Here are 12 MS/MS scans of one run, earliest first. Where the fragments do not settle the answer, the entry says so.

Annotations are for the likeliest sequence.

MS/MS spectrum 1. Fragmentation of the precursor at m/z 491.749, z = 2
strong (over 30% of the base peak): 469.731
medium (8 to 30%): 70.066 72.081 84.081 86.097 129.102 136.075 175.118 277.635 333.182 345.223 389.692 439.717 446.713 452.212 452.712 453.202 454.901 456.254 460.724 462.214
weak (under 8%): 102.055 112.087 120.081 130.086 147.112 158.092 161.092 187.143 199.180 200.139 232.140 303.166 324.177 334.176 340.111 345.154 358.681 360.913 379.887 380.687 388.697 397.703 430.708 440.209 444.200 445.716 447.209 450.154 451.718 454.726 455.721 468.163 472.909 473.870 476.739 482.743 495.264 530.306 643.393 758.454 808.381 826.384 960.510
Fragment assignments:
175.118 y1
232.140 y2
345.223 y3
530.306 y5
643.393 y6
397.703 y7^2+
340.111 b3
453.202 b4
808.381 b8
158.092 y1-17
456.254 y4-17
388.697 y7-18^2+
439.717 y8-17^2+
161.092 a2
482.743 prec-18^2+
86.097 Imm-L/I
112.087 Imm-R-17
First choice: STEIGQLGR, carrying a sodium ion in place of a proton (+21.982 Da) at an undetermined site
Estimated probability: 90%

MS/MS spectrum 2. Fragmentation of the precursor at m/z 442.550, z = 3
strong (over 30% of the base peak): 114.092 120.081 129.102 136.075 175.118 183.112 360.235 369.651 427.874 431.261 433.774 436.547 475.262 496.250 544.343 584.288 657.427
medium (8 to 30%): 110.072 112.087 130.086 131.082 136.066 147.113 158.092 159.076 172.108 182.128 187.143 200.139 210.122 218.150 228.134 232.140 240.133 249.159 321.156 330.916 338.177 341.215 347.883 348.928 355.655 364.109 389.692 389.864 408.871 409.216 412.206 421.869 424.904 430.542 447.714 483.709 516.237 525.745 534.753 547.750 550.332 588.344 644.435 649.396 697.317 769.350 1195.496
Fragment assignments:
175.118 y1
232.140 y2
360.235 y3
475.262 y4
588.344 y5
534.753 y9^2+
584.288 y10^2+
389.864 y10^3+
159.076 b2
547.750 b10^2+
158.092 y1-17
172.108 y3-17^2+
525.745 y9-18^2+
240.133 b3-18
131.082 a2
436.547 prec-18^3+
112.087 Imm-R-17
First choice: GTVIEAELDKGR + a calcium ion in place of two protons (+37.947 Da) (site open)
Estimated probability: 90%

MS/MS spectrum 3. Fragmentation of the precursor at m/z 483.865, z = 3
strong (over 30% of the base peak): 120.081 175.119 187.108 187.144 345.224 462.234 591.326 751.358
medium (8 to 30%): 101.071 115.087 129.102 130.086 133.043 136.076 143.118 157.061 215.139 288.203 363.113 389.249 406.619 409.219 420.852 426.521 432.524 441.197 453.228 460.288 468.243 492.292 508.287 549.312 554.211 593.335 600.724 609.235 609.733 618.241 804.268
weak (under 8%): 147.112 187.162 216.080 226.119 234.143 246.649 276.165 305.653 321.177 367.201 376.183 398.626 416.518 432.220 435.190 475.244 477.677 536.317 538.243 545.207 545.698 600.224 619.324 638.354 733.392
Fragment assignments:
147.112 y1
234.143 y2
321.177 y3
468.243 y4
638.354 y6
554.211 y10^2+
618.241 y11^2+
129.102 y1-18
130.086 y1-17
549.312 y5-18
545.207 y10-18^2+
545.698 y10-17^2+
609.235 y11-18^2+
609.733 y11-17^2+
187.108 a2
101.071 Imm-Q
120.081 Imm-F
First choice: DVQNDSDAVFSSK and a calcium ion in place of two protons (+37.947 Da), position not fixed by the fragments
Estimated probability: 75%

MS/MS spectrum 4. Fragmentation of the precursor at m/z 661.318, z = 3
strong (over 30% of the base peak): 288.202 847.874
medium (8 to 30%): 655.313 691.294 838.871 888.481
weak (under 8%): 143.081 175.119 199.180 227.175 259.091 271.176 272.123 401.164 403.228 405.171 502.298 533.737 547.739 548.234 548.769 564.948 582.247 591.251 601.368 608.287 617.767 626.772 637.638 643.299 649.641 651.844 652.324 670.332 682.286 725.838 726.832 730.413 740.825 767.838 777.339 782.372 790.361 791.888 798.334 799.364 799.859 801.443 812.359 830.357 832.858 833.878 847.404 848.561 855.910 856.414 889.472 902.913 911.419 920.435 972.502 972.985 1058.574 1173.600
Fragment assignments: none made
First choice: unidentified

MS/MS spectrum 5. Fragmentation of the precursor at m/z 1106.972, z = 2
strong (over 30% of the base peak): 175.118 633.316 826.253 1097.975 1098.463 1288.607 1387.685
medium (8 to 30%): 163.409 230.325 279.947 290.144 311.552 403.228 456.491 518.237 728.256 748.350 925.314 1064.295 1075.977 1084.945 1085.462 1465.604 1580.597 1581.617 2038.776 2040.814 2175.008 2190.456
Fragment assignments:
175.118 y1
290.144 y2
403.228 y3
633.316 y5
748.350 y6
1288.607 y11
1387.685 y12
826.253 b8
925.314 b9
1465.604 b14
1580.597 b15
1097.975 prec-18^2+
1098.463 prec-17^2+
First choice: ASENAEADVPQAMIDTELDR with a calcium ion in place of two protons (+37.947 Da); the site is not settled
Estimated probability: 40%

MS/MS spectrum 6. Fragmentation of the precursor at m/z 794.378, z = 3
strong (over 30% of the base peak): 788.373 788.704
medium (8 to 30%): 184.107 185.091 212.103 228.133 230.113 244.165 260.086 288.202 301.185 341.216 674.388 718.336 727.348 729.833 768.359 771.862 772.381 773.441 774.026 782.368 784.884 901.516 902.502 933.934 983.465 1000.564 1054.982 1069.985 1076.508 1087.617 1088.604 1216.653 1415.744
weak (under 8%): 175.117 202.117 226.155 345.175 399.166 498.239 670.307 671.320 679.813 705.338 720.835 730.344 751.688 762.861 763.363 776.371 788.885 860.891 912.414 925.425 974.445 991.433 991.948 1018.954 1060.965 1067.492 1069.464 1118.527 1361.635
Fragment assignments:
244.165 y2
301.185 y3
1415.744 y14
933.934 y17^2+
983.465 y18^2+
1076.508 y19^2+
751.688 y20^3+
230.113 b2
991.433 b17^2+
226.155 y2-18
925.425 y17-17^2+
1067.492 y19-18^2+
1118.527 y20-17^2+
212.103 b2-18
399.166 b3-17
1060.965 b19-17^2+
202.117 a2
788.373 prec-18^3+
788.704 prec-17^3+
228.133 AVG internal
First choice: QTWVFEHPIFVNSEGTAVGPK with a calcium ion in place of two protons (+37.947 Da); the site is not settled
Estimated probability: 40%

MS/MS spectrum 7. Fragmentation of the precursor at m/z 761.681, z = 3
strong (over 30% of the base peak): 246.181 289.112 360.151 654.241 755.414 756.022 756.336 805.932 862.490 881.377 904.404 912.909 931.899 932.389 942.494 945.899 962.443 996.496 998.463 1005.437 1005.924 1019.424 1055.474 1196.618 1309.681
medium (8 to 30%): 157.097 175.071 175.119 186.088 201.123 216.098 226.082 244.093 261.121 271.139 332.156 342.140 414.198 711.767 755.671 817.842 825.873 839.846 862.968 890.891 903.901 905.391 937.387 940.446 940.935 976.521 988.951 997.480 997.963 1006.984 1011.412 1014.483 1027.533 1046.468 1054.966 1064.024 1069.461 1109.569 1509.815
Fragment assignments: none made
First choice: none found

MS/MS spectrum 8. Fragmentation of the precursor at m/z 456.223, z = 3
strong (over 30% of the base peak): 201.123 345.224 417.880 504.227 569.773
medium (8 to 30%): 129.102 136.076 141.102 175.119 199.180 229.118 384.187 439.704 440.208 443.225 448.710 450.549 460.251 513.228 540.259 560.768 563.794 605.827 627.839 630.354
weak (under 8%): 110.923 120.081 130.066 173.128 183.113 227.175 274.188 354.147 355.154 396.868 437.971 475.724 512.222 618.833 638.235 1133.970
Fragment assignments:
175.119 y1
274.188 y2
345.224 y3
460.251 y4
630.354 y6
448.710 y8^2+
513.228 y9^2+
569.773 y10^2+
417.880 y11^3+
229.118 b2
638.235 b5
443.225 y4-17
439.704 y8-18^2+
504.227 y9-18^2+
560.768 y10-18^2+
201.123 a2
450.549 prec-17^3+
199.180 LI-28 internal
227.175 LI internal
First choice: DLIEEVGLDAVR with a calcium ion in place of two protons (+37.947 Da) (unlocalised)
Estimated probability: 90%

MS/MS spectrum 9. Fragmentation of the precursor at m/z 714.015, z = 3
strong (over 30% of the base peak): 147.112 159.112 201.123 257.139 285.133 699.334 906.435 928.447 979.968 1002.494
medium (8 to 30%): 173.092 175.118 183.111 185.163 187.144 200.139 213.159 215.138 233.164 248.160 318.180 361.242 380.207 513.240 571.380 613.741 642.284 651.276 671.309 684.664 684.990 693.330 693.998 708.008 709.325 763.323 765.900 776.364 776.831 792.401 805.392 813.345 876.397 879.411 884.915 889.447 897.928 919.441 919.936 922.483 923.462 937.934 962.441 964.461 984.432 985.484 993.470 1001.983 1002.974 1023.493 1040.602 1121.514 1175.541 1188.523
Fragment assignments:
147.112 y1
248.160 y2
361.242 y3
571.380 y5
928.447 y16^2+
1001.983 y17^2+
285.133 b2
513.240 b4
642.284 b5
813.345 b7
1188.523 b10
805.392 y14-18^2+
919.441 y16-18^2+
919.936 y16-17^2+
993.470 y17-17^2+
380.207 b3-18
937.934 b16-18^2+
257.139 a2
708.008 prec-18^3+
187.144 LT-28 internal
215.138 LT internal
318.180 GFL internal
First choice: HFLDENGFLDIETPILTK, carrying a calcium ion in place of two protons (+37.947 Da) at an undetermined site
Estimated probability: 90%

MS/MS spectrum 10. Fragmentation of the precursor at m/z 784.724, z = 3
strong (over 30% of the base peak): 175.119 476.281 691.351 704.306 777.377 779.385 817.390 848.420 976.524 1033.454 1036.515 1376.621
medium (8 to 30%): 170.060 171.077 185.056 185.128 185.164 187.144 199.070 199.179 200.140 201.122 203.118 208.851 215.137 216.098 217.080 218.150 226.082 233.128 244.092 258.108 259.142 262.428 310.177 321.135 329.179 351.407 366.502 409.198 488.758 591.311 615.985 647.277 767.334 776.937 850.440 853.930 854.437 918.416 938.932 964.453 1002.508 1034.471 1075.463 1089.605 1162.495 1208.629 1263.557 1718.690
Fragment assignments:
175.119 y1
476.281 y4
591.311 y5
777.377 y6
848.420 y7
976.524 y8
488.758 y8^2+
1089.605 y9
647.277 b5
704.306 b6
817.390 b7
918.416 b8
1033.454 b9
1162.495 b10
1263.557 b11
1376.621 b12
938.932 b16^2+
259.142 y2-17
854.437 b8-64
779.385 b14-18^2+
187.144 IT-28 internal
199.070 TD-18 internal
200.140 KA internal
201.122 SI internal
215.137 IT internal
217.080 TD internal
First choice: M(+15.99)FE(-18.01)QLGITDETLKAWDSITR
Estimated probability: 75%

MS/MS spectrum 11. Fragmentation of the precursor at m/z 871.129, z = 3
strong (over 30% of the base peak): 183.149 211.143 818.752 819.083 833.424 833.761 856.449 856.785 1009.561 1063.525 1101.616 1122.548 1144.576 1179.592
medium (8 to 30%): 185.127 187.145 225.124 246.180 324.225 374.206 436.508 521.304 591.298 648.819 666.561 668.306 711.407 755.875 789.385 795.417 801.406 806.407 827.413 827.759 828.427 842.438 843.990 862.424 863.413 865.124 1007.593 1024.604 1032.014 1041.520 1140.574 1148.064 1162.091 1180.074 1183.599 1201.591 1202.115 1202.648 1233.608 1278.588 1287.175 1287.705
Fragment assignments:
246.180 y2
521.304 y5
1101.616 y11
1144.576 y21^2+
211.143 b2
324.225 b3
591.298 b10^2+
648.819 b11^2+
755.875 b13^2+
1148.064 b21^2+
1183.599 b22^2+
1278.588 b11-18
183.149 a2
865.124 prec-18^3+
374.206 PLY internal
First choice: LPLYGQELTKDITPIEAGIGFAVK and a calcium ion in place of two protons (+37.947 Da), position not fixed by the fragments
Estimated probability: 40%

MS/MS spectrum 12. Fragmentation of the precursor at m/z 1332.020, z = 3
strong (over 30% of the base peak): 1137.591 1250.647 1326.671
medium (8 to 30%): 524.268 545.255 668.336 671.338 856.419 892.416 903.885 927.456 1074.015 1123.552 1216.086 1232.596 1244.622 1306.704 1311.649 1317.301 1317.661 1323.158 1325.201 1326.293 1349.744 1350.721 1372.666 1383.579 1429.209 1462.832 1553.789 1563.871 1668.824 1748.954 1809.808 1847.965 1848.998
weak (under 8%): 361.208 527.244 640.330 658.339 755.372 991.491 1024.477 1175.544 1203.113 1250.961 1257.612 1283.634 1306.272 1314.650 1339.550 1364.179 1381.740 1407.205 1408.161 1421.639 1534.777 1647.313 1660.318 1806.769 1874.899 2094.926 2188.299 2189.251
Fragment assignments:
361.208 y3
524.268 y4
671.338 y5
856.419 y7
927.456 y8
1137.591 y10
1349.744 y12
1462.832 y13
1563.871 y14
1748.954 y16
1325.201 y24^2+
1381.740 y25^2+
545.255 b5
658.339 b6
1806.769 b16
1024.477 b18^2+
1074.015 b19^2+
1123.552 b20^2+
1216.086 b22^2+
1323.158 b24^2+
527.244 b5-18
640.330 b6-18
1257.612 b23-18^2+
1364.179 b25-17^2+
First choice: TTVNEITETNEIPNPDKLVVGQTIVIPIAGQFYDVK, carrying a calcium ion in place of two protons (+37.947 Da) at an undetermined site
Estimated probability: 90%

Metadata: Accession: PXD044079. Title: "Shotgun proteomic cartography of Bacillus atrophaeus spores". Sample from Bacillus atrophaeus ATCC 9372. Sample details: strain: ATCC 9372; material: spores; extract: SDS-PAGE single band, trypsin digest. Protease for the digest: trypsin. Analysis was carried out on Q Exactive HF.